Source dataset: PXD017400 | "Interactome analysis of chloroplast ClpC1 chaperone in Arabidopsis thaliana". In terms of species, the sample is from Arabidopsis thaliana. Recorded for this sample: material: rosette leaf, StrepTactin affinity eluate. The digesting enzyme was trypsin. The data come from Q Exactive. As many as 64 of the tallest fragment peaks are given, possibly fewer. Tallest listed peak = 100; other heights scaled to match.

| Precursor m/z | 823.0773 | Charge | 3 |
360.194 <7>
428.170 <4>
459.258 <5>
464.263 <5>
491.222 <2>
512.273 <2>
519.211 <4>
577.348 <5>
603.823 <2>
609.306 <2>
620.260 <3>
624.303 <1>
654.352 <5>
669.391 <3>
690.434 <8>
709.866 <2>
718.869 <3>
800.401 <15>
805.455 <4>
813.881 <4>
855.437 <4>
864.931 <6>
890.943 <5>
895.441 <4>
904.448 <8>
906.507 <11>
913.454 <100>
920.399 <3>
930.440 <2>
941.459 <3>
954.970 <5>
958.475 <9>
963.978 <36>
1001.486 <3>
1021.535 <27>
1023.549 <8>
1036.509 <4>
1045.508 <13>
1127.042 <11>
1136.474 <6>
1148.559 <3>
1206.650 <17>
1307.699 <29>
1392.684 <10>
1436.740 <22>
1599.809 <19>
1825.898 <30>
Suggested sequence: LTYYTPEYETK[Carbamidomethyl]DTDILAAFR 90%
Modified residues: carbamidomethylation on K11 | Formula: C113H167N25O37 | Error: +5.9 ppm | Intensity explained: 83%
Fragment matches: b3-H2O 360.194 | y4 464.263 | int PEYE 519.211 | y5 577.348 | y10++ 603.823 | int PEYET 620.260 | b5-H2O 624.303 | y11++ 654.352 | y6 690.434 | y12-H2O++ 709.866 | y12++ 718.869 | y13++ 800.401 | y7 805.455 | y14++ 864.931 | y15-H2O++ 904.448 | y8 906.507 | y15++ 913.454 | y16-H2O++ 954.970 | y16++ 963.978 | y9 1021.535 | y17-H2O++ 1036.509 | y17++ 1045.508 | y18++ 1127.042 | y10 1206.650 | y11 1307.699 | y12 1436.740 | y13 1599.809 | y15 1825.898